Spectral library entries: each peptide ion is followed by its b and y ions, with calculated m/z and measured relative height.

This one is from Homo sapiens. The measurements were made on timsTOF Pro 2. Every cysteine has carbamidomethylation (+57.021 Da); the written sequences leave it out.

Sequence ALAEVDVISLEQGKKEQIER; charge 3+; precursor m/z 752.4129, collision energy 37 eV
256.166: 310 = b3
385.208: 420 = b4
417.246: 230 = y3
484.277: 230 = b5
494.283: 529 = y8^2
545.304: 280 = y4
558.312: 849 = y9^2
599.304: 100 = b6
622.833: 430 = y10^2
674.347: 260 = y5
679.375: 290 = y11^2
722.891: 110 = y12^2
779.433: 400 = y13^2
802.442: 500 = y6
828.968: 480 = y14^2
886.481: 679 = y15^2
898.488: 100 = b9
930.537: 120 = y7
936.015: 999 = y16^2
987.558: 539 = y8
1000.537: 619 = y17^2
1036.055: 919 = y18^2
1115.617: 270 = y9
1244.659: 270 = y10
1357.743: 130 = y11
1444.775: 110 = y12
1557.859: 370 = y13

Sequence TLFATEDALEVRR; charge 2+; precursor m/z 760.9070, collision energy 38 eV
362.207: 731 = b3
430.288: 999 = y3
433.245: 358 = b4
743.452: 835 = y6
778.362: 328 = b7
1088.569: 567 = y9
1306.675: 149 = y11

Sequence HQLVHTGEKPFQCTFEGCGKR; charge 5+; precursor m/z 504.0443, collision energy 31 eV
260.637: 559 = y4^2
303.214: 699 = y2
451.728: 230 = b8^2
478.277: 100 = b4
520.266: 380 = y4
564.301: 999 = b10^2
706.330: 340 = y6
853.398: 689 = y7

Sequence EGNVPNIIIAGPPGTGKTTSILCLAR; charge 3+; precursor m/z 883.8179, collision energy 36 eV
301.114: 444 = b3
400.183: 994 = b4
416.739: 74 = y7^2
497.235: 190 = b5
519.271: 122 = y4
610.345: 349 = y11^2
611.278: 174 = b6
689.380: 58 = y13^2
724.362: 338 = b7
737.906: 360 = y14^2
745.439: 169 = y6
786.432: 402 = y15^2
814.943: 333 = y16^2
832.471: 259 = y7
837.446: 238 = b8
850.462: 227 = y17^2
907.004: 513 = y18^2
933.519: 233 = y8
950.531: 206 = b9
963.546: 344 = y19^2
1020.088: 190 = y20^2
1021.568: 137 = b10
1077.109: 63 = y21^2
1078.589: 53 = b11
1125.636: 999 = y22^2
1162.661: 58 = y10
1175.170: 455 = y23^2
1615.880: 63 = b17
1699.916: 53 = y17

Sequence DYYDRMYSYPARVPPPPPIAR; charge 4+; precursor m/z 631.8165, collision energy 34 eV
277.176: 999 = y5^2
374.229: 404 = y7^2
422.756: 138 = y8^2
456.293: 574 = y4
547.716: 627 = b8^2
553.346: 872 = y5
585.859: 606 = y11^2
634.385: 255 = y12^2
650.398: 106 = y6
713.289: 117 = b5
747.451: 521 = y7
791.343: 691 = b12^2
840.877: 383 = b13^2
844.329: 298 = b6
844.504: 606 = y8
906.485: 351 = y16^2
1007.393: 584 = b7
1094.425: 298 = b8
1257.488: 393 = b9

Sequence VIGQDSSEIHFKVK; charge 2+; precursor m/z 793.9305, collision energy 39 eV
270.181: 152 = b3
374.276: 291 = y3
513.267: 784 = b5
521.345: 266 = y4
600.299: 139 = b6
658.404: 468 = y5
771.488: 354 = y6
816.373: 278 = b8
900.530: 126 = y7
1066.516: 683 = b10
1074.594: 619 = y9
1189.621: 999 = y10
1341.680: 152 = b12
1374.701: 152 = y12
1440.748: 367 = b13

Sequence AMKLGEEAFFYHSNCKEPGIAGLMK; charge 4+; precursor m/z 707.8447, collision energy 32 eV
331.180: 407 = b3
393.731: 931 = y8^2
444.264: 999 = b4
448.259: 446 = y4
519.296: 97 = y5
562.776: 271 = b10^2
630.328: 301 = b6
689.401: 107 = y7
702.852: 107 = y13^2
712.837: 504 = b12^2
759.371: 242 = b7
771.382: 291 = y14^2
786.454: 107 = y8
813.375: 679 = b14^2
852.913: 369 = y15^2
915.497: 204 = y9
926.448: 388 = y16^2
999.982: 466 = y17^2
1035.500: 398 = y18^2
1124.544: 242 = b10
1164.543: 388 = y20^2
1203.622: 223 = y11
1404.697: 97 = y13

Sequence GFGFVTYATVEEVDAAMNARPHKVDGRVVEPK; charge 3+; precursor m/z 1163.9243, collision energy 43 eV
409.187: 682 = b4
508.255: 949 = b5
784.468: 433 = y7
843.404: 200 = b8
1224.127: 183 = y22^2
1359.703: 216 = y25^2
1515.700: 999 = b14
1541.293: 166 = y28^2
1623.804: 733 = b30^2

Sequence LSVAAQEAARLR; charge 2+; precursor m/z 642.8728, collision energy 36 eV
371.229: 338 = b4
444.304: 999 = y3
586.378: 830 = y5
699.367: 549 = b7
914.517: 324 = y8
985.554: 324 = y9
1110.627: 633 = b11

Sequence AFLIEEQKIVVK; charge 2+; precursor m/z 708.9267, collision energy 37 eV
219.113: 315 = b2
246.181: 727 = y2
332.197: 999 = b3
345.250: 369 = y3
445.281: 109 = b4
458.334: 543 = y4
574.324: 793 = b5
586.429: 293 = y5
703.366: 239 = b6
714.487: 141 = y6
843.530: 586 = y7
959.520: 109 = b8
972.572: 532 = y8
1072.604: 348 = b9
1085.656: 630 = y9
1171.672: 250 = b10
1198.741: 565 = y10

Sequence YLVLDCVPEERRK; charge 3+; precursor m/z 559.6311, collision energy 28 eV
277.155: 428 = b2
376.223: 176 = b3
459.315: 210 = y3
537.280: 697 = y8^2
594.793: 764 = y9^2
604.334: 235 = b5
651.335: 831 = y10^2
700.869: 999 = y11^2
757.411: 84 = y12^2

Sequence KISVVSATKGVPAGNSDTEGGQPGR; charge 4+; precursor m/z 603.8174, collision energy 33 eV
329.193: 533 = y3
329.218: 682 = b3
457.252: 816 = y4
514.273: 999 = y5
527.355: 166 = b5
571.295: 549 = y6
700.337: 416 = y7
801.385: 533 = y8
916.412: 216 = y9
971.588: 333 = b10
1042.522: 799 = y22^2
1070.657: 400 = b11